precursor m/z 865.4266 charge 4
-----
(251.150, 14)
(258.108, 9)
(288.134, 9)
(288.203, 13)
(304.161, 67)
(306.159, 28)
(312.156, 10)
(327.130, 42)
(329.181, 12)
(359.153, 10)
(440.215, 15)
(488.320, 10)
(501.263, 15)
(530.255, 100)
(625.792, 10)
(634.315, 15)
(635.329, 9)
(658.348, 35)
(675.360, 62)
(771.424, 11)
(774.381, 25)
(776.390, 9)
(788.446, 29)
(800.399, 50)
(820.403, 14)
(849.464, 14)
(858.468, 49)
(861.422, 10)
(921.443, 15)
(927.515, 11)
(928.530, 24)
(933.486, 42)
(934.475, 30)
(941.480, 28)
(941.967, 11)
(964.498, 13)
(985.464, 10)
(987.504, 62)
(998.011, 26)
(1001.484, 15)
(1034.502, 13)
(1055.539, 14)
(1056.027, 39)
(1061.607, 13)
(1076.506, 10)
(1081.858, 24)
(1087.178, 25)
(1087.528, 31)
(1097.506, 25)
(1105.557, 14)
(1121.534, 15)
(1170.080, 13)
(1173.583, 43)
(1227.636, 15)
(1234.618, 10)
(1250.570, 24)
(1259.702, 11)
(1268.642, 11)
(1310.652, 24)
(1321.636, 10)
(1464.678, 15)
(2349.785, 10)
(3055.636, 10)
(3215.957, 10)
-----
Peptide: KAEASFWTAEEVDLSKDIQHWESLKPEER [0.99]
Molecular formula: C154H232N40O51 | Monoisotopic mass: 3457.6790 Da | Mass error: -0.5 ppm | Explained intensity: 45% | Source protein: Ribonucleoside-diphosphate reductase subunit M2 (RRM2, P31350) | Residues: 96-124 | Protein's organism: Homo sapiens | Measured neutral mass: 3457.677 Da | Order not fixed by the main ion series: K1-A2, A4-F6, A9-E10, S15-D17, I18-Q19, P26-E27, E28-R29
Ion assignments:
y2 +ER	304.161
y4 +PE	530.255
y5 +K	658.348
y6 +L	771.424
y7 +S	858.468
y8 +E	987.504
y9 +W	1173.583
y10 +H	1310.652
y12^2 +IQ	776.390
y15^2 +SKD	941.480
y16^2 +L	998.011
y17^2 +D	1055.539
y27^3	1087.178
b3 +KAE	329.181
b6 +ASF	634.315
b7 +W	820.403
b8 +T	921.443
b10 +AE	1121.534
b11 +E	1250.570
b11^2	625.792
b13 +VD	1464.678
b3-NH3	312.156
internal WT	288.134
internal AEAS	359.153

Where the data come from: The sample under study is from Homo sapiens. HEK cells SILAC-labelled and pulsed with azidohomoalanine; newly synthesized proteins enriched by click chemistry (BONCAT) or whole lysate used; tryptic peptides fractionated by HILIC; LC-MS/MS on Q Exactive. Conditions of this sample: material: cultured cells; fraction: HILIC fraction 14. The digest was prepared with trypsin. Fragmentation | HCD.